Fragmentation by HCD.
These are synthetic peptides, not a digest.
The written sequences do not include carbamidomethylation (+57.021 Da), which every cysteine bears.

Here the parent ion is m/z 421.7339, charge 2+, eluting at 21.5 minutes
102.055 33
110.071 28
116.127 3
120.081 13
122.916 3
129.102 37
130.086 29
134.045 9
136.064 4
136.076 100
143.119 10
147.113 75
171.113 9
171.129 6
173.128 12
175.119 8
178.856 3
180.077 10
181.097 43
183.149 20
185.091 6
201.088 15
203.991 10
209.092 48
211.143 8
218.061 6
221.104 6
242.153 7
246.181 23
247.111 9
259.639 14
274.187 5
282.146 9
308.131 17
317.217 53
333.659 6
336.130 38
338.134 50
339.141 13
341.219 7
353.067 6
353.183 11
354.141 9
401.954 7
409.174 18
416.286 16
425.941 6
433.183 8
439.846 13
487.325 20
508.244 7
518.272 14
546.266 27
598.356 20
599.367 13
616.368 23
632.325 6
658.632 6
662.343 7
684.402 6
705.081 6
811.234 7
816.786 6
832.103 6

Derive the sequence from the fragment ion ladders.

Converting the precursor at m/z 421.7339 (2+) to neutral mass gives 841.453 Da.

y ions in order from the C-terminus, measured from water plus a proton (19.018):
y1 147.113: +128.095 = K
y2 246.181: +99.068 = V
y3 317.217: +71.036 = A
y4 416.286: +99.069 = V
y5 487.325: +71.039 = A
y6 616.368: +129.043 = E
Step from the last y ion to MH+: 226.09 = perhaps E + P (order unknown)

So far the sequence reads [226.09 Da]EAVAVK, with masses in place of the unread parts.

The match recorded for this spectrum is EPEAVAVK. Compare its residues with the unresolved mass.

226.09: EP, 226.095 by calculation
Peptide mass: 841.455 Da (calculated).

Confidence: 99%
Assigned peaks: {"a1+": 102.055, "y1-H2O+": 129.102, "y1-NH3+": 130.086, "y1+": 147.113, "b2-H2O+": 209.092, "y2+": 246.181, "y3+": 317.217, "b3-H2O+": 338.134, "int AVAV": 341.219, "b4-H2O+": 409.174, "y4+": 416.286, "y5+": 487.325, "b5-H2O+": 508.244, "y6-H2O+": 598.356, "y6+": 616.368}